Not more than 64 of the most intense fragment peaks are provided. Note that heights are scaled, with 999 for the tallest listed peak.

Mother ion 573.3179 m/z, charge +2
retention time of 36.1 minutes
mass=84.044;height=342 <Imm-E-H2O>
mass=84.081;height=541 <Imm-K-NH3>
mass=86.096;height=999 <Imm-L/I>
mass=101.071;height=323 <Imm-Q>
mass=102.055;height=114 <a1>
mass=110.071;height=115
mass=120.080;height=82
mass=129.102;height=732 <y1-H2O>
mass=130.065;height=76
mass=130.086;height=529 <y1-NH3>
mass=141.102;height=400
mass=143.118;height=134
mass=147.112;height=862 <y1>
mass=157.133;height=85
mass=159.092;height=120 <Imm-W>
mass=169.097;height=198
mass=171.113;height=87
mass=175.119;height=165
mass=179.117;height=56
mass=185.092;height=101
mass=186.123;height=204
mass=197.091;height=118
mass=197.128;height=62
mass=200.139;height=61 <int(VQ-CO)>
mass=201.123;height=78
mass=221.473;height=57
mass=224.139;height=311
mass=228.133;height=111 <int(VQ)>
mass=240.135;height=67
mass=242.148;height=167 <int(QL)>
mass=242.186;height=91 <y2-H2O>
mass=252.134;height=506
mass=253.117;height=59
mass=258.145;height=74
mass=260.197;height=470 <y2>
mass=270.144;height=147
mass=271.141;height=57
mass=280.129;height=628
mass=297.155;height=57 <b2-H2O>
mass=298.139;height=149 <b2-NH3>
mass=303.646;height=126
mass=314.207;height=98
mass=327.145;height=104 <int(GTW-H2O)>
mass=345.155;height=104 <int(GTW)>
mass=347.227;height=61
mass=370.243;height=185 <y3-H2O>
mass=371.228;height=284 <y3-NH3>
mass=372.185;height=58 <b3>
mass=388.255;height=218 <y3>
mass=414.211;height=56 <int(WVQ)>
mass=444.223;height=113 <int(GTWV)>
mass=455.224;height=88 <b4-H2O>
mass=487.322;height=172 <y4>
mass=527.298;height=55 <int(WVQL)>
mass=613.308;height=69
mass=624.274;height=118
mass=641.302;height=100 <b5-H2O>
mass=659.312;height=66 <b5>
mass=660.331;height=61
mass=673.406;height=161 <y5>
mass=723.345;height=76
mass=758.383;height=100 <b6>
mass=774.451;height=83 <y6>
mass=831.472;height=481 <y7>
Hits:
  EK[Carbamidomethyl]GTWVQLK (weak)
  [Carbamidomethyl]-EKGTWVQLK (very weak)
The doubt is over which residue is modified.
Neutral mass: 1144.621 Da

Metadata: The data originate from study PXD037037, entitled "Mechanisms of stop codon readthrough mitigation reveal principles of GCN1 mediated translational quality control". Species in the dataset: Caenorhabditis elegans and Homo sapiens. enzyme=trypsin. Peptides were fragmented with HCD and the spectra were recorded on Q Exactive HF.